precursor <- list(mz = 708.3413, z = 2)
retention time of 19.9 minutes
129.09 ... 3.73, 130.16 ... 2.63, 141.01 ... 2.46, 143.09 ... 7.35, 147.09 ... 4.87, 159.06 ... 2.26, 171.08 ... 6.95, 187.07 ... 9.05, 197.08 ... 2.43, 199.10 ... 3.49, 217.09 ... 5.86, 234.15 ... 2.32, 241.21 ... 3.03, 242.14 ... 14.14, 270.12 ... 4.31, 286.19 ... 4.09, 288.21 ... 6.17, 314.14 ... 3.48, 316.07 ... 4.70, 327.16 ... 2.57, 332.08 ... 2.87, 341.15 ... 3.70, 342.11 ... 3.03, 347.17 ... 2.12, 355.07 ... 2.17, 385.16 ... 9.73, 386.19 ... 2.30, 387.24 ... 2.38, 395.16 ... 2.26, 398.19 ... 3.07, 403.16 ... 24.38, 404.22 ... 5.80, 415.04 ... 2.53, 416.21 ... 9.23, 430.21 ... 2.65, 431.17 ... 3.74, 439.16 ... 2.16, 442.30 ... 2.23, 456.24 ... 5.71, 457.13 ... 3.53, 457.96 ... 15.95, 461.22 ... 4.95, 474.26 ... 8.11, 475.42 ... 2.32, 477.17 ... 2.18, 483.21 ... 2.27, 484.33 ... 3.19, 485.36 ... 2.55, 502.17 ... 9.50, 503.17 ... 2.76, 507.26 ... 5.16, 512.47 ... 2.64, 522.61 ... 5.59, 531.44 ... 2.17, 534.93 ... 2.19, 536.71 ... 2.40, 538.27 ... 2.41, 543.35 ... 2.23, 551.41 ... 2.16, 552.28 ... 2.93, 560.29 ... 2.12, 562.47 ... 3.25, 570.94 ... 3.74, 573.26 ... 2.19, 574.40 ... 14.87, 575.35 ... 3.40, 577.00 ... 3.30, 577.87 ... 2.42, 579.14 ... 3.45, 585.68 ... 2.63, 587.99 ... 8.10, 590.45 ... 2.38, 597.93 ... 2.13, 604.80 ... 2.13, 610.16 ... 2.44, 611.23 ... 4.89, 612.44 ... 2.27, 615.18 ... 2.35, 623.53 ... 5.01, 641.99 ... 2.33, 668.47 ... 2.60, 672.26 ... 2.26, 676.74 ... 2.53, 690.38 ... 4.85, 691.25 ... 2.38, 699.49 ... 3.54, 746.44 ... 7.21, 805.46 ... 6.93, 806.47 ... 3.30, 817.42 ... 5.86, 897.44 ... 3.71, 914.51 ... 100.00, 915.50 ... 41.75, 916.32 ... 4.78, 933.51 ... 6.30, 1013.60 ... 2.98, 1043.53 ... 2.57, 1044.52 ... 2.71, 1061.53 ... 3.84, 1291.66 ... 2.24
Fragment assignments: 914.51 = y10 | 915.50 = y10+i | 403.16 = b4 | 457.96 = y10(2+) | 574.40 = y6 | 385.16 = b4-H2O | 502.17 = b5 | 187.07 = b2 | 474.26 = a5 | 746.44 = y8 | 288.21 = b3 | 817.42 = y9 | 404.22 = y4 | 461.22 = y5 | 270.12 = b3-H2O | 286.19 = y3-NH3 | 897.44 = y10-NH3 | 575.35 = y6+i | 1013.60 = y11 | 503.17 = b5+i | 387.24 = y4-NH3 | 159.06 = a2
Possible identities:
1. ADTDVPAGDIGTGAR 99%
Mass error: -0.6 ppm
Share of listed intensity explained: 51%
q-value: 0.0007
Precursor neutral mass: 1414.668 Da
Order not fixed by the main ion series: A1-D2, G8-D9, T12-R15

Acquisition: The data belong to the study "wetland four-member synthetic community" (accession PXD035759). Cell pellets lysed in SDS/DTT buffer at 60 °C, TCA/acetone precipitation, filter-aided sample preparation with Trypsin/LysC digestion; 2D-LC-MS/MS, label-free, on an Orbitrap instrument. Sample details: organism: Ruminiclostridium cellulolyticum + Desulfovibrio vulgaris + Methanospirillum hungatei + Methanosaeta concilii; strain: H10 + Hildenborough + JF-1 + GP6; material: cells (quad-culture cell pellet); medium: modified VM medium with 10 g/L cellulose. The protease here was trypsin. Peptides were fragmented with HCD and the spectra were recorded on LTQ Orbitrap Elite. MS2 resolution: low (0.5 m/z tolerance).